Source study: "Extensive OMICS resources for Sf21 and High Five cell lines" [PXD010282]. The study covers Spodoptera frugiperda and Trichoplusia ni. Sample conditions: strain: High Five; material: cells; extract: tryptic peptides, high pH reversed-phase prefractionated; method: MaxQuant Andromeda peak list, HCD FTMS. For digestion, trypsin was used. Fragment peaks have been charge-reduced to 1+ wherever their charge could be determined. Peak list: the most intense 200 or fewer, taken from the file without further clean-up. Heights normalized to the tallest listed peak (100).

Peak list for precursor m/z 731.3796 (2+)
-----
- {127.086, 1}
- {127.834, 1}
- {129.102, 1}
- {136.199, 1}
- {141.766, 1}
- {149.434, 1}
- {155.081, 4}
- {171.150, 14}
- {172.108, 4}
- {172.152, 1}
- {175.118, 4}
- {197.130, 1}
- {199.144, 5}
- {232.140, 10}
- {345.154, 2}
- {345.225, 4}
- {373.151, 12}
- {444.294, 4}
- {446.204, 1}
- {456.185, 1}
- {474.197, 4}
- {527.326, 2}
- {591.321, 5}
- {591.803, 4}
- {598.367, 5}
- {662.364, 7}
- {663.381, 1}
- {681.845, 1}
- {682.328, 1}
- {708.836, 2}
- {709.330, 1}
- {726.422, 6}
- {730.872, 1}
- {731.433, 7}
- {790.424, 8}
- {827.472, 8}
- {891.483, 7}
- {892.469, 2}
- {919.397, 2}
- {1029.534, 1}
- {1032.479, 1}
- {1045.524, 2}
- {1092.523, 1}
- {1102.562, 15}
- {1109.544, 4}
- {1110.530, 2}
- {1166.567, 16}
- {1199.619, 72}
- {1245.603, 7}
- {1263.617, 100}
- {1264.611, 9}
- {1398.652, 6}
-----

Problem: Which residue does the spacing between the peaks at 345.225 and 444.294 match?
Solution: The spacing comes out at 99.069. That corresponds to valine (V), residue mass 99.068.

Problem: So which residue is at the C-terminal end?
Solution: R, arginine.

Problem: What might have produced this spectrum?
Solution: VVPGW(+31.99)TQAM(+15.99)VIGR, probability 90%

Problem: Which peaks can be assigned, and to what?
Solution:
127.086 → internal PG-CO
155.081 → internal PG
171.150 → a(2)
172.152 → a(2) 13C
175.118 → y(1)
197.130 → internal VP
199.144 → b(2)
232.140 → y(2)
345.225 → y(3)
373.151 → internal PGW(+31.99)
444.294 → y(4)
446.204 → internal QAM(+15.99)V
474.197 → internal PGW(+31.99)T
591.321 → y(5)
598.367 → y(6)-CH4SO
662.364 → y(6)
681.845 → y(12)++
726.422 → y(7)-CH4SO
790.424 → y(7)
827.472 → y(8)-CH4SO
891.483 → y(8)
1092.523 → y(9)-NH3
1102.562 → y(10)-CH4SO
1109.544 → y(9)
1166.567 → y(10)
1199.619 → y(11)-CH4SO
1245.603 → y(11)-H2O
1263.617 → y(11)
1264.611 → y(11) 13C

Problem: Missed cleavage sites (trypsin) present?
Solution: None were missed.

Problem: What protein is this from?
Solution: Isocitrate dehydrogenase [NADP] (LOC118262464, A0A2H1WMR5, Spodoptera frugiperda), residues 145 to 157 (shared; other genes: 1).